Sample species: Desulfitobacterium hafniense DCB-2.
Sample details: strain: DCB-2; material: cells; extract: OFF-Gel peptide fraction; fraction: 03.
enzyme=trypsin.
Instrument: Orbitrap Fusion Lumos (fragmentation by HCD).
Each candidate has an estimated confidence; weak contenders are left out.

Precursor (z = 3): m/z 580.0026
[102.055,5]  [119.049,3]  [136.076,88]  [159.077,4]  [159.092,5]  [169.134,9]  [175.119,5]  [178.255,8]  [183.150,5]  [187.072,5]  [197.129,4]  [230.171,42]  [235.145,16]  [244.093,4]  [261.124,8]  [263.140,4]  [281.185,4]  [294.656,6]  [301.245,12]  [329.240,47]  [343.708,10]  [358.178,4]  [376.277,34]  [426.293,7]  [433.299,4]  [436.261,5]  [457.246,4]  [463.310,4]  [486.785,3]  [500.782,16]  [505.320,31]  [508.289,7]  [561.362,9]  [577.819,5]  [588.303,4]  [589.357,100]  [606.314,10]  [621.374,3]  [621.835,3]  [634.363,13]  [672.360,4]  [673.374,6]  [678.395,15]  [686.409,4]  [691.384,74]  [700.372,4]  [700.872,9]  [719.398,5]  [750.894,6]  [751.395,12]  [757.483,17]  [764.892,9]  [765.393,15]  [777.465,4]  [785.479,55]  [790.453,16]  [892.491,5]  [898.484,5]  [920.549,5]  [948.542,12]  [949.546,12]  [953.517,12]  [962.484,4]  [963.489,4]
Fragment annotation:
b(3)	589.357
Imm-Y	136.076
y(4)	691.384
b(5)	785.479
b(1)	329.240
whole tag	230.171
y(1)	376.277
y(2)	505.320
a(5)	757.483
y(5)	790.453
int(VY-CO)	235.145
y(3)	634.363
y(6)	953.517
b(6) iso1	949.546
a(1)	301.245
b(6)	948.542
int(PV-CO)	169.134
a(3)	561.362
int(PY)	261.124
b(2)	426.293
y(4)-H2O	673.374
Imm-E	102.055
a(6)	920.549
int(GE)	187.072
int(PV)	197.129
int(GE-CO)	159.077
int(VY)	263.140
int(PYP)	358.178
int(PYPV)	457.246
b(4)	686.409
Candidate: [TMT6plex]-VPYPVYVGEEK[TMT6plex], secure, 99%
Modified residues: a TMT 6/10/11-plex tag on the N-terminus and a TMT 6/10/11-plex tag on K11
Mass error: +6.0 ppm
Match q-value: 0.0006
Protein: Chaperone protein HtpG (htpG, Q24VT7)
Measured neutral mass: 1736.986 Da